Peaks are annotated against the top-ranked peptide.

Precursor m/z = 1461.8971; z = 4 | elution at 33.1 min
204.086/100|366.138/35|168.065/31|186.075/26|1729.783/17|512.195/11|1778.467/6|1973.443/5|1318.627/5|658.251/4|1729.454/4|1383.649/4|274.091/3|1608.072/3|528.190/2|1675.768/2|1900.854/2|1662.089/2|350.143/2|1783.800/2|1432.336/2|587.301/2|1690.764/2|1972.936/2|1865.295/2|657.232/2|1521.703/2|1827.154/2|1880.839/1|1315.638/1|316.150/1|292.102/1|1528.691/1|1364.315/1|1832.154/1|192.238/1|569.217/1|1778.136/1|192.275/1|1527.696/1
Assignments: no assignments
Rank 1: no confident match

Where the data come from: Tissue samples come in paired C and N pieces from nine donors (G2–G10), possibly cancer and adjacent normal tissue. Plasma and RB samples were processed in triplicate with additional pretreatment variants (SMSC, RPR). The peptides come from proteins digested with trypsin. Fragmentation | HCD.